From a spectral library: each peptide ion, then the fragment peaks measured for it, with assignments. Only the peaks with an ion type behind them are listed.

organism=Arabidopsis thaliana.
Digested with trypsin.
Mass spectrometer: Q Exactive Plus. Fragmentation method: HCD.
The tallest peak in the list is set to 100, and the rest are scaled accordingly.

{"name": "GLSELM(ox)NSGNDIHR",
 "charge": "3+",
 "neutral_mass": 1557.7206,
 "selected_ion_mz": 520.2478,
 "mass": [110.071,143.118,171.112,175.119,312.179,425.263,530.232,586.776,711.348,798.382,912.426],
 "I": [24,100,28,31,13,9,14,18,21,11,23],
 "label": ["imm H","a2","b2","y1","y2","y3","y9²⁺","y10²⁺","y6","y7","y8"]}
Chance of being right: 0.99

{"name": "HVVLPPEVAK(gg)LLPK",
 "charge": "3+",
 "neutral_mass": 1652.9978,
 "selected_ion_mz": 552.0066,
 "mass": [110.071,129.102,130.086,143.117,147.112,171.112,209.139,226.156,237.135,244.165,273.672,324.155,336.202,357.250,449.286,469.316,540.348,603.367,712.469,772.431,783.507,882.575,1011.625,1108.667],
 "I": [38,35,11,23,24,9,12,10,21,52,38,10,18,11,100,13,9,18,13,28,32,17,10,11],
 "label": ["imm H","y1-H2O","y1-NH3","int. VA-CO","y1","int. VA","a2","y2-H2O","b2","y2","b5²⁺","int. PPE","b3","y3","b4","int. K(gg)LL","int. AK(gg)LL","y10²⁺","y5","b7","y6","y7","y8","y9"]}
Chance of being right: 0.99